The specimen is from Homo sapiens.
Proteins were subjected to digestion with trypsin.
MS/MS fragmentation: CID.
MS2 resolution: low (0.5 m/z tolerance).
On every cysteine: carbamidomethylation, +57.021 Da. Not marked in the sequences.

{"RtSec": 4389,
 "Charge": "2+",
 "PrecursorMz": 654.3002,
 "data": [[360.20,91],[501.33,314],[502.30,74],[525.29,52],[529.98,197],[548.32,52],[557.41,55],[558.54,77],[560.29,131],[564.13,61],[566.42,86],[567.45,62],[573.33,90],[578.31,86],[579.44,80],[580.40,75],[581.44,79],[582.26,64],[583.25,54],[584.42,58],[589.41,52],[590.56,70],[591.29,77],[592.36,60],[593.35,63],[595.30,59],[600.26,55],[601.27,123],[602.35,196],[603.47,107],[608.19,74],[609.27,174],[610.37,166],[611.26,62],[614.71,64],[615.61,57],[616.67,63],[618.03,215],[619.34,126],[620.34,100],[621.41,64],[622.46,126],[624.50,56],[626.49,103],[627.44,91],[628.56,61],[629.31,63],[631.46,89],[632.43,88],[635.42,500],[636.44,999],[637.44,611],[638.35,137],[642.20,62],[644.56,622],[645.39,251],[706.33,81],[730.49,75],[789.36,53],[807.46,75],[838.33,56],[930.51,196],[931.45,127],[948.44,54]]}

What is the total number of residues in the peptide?
12 amino acid residues.

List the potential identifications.
  SSGQW(diox)QTPGATR (confidence 90%)

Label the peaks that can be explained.
| m/z | ion |
|---|---|
| 360.20 | b4 |
| 501.33 | y5 |
| 502.30 | y5 isotope |
| 560.29 | b5-H2O |
| 578.31 | b5 |
| 584.42 | y6-H2O |
| 602.35 | y6 |
| 706.33 | b6 |
| 730.49 | y7 |
| 789.36 | b7-H2O |
| 807.46 | b7 |
| 930.51 | y8-H2O |
| 931.45 | y8-H2O isotope |
| 948.44 | y8 |

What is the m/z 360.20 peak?
At m/z 360.20 the ion is b4, which denotes the first 4 residues (SSGQ), charge 1+.